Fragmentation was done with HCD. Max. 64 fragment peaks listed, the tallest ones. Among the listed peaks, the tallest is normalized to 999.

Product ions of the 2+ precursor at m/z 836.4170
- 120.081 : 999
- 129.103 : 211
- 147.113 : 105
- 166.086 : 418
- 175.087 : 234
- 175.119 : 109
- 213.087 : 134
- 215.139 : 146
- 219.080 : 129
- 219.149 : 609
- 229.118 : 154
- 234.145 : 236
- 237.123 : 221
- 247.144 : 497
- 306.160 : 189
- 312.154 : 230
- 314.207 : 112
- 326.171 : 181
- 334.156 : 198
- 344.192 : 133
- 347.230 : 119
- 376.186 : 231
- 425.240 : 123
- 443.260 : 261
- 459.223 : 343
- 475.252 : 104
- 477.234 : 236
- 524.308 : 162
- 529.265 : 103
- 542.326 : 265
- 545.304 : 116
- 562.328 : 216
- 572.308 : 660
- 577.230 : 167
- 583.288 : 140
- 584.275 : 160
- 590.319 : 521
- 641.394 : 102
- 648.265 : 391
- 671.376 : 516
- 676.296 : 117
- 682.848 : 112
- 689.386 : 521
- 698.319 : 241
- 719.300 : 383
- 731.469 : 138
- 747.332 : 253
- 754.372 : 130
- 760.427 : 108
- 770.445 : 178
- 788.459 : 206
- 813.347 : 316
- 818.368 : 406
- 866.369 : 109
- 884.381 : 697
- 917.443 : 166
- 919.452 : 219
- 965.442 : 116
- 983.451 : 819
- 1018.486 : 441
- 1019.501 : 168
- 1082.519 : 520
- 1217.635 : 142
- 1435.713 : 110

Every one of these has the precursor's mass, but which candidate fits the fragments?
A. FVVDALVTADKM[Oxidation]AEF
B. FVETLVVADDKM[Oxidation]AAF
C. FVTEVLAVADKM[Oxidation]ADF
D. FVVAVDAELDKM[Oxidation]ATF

Candidate B: FVETLVVADDKM[Oxidation]AAF.

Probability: 99%
What each peak is: y1 = 166.086; y2 = 237.123; y5 = 583.288; y6 = 698.319; y7 = 813.347; y8 = 884.381; y9 = 983.451; y10 = 1082.519; b2 = 247.144; b3 = 376.186; b4 = 477.234; b5 = 590.319; b6 = 689.386; b7 = 788.459; b11 = 1217.635; b12 2+ = 682.848; b13 = 1435.713; y8-H2O = 866.369; y9-CH4SO = 919.452; y9-H2O = 965.442; y14-NH3 2+ = 754.372; b4-H2O = 459.223; b5-H2O = 572.308; b6-H2O = 671.376; b7-H2O = 770.445; a2 = 219.149; TL internal = 215.139; M[Oxidation]A internal = 219.080; VE internal = 229.118; TLV internal = 314.207; Imm-F = 120.081